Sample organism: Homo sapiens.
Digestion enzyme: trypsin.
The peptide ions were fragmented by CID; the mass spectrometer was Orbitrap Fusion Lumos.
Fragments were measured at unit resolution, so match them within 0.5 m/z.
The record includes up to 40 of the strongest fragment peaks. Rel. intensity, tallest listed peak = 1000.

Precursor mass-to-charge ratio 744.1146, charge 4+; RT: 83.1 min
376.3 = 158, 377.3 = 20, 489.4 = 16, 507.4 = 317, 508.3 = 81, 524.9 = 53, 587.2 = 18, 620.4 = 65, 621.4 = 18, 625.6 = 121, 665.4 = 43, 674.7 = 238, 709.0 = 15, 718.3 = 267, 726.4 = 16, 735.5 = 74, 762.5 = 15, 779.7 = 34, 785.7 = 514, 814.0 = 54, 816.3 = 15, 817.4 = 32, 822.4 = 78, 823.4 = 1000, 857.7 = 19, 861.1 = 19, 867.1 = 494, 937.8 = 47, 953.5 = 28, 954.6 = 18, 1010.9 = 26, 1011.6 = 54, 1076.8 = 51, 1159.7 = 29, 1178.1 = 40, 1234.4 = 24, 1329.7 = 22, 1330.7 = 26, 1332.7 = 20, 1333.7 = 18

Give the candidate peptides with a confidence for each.
- [TMT6plex]-RQENPGHPGGAGGGEQDFMSDLMK[TMT6plex] [99%]

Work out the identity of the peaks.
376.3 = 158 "y(1)", 377.3 = 20 "y(1) iso1", 489.4 = 16 "unknown", 507.4 = 317 "y(2)", 508.3 = 81 "y(2) iso1", 524.9 = 53 "b(7)^2+", 587.2 = 18 "unknown", 620.4 = 65 "y(3)", 621.4 = 18 "y(3) iso1", 625.6 = 121 "b(17)^3+", 665.4 = 43 "unknown", 674.7 = 238 "b(18)^3+", 709.0 = 15 "unknown", 718.3 = 267 "b(19)^3+ or y(4)-NH3", 726.4 = 16 "unknown", 735.5 = 74 "y(4)", 762.5 = 15 "unknown", 779.7 = 34 "unknown", 785.7 = 514 "b(21)^3+", 814.0 = 54 "unknown", 816.3 = 15 "unknown", 817.4 = 32 "unknown", 822.4 = 78 "unknown", 823.4 = 1000 "b(22)^3+", 857.7 = 19 "unknown", 861.1 = 19 "unknown", 867.1 = 494 "b(23)^3+", 937.8 = 47 "b(17)^2+", 953.5 = 28 "y(6)", 954.6 = 18 "y(6) iso1", 1010.9 = 26 "b(18)^2+", 1011.6 = 54 "unknown", 1076.8 = 51 "b(19)^2+", 1159.7 = 29 "unknown", 1178.1 = 40 "unknown", 1234.4 = 24 "unknown", 1329.7 = 22 "unknown", 1330.7 = 26 "b(11)", 1332.7 = 20 "unknown", 1333.7 = 18 "unknown"

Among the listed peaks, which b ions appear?
b7, b11, b17, b18, b19, b21, b22 and b23.

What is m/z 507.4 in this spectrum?
The peak at m/z 507.4 is y(2): the last 2 residues (MK), charge 1+.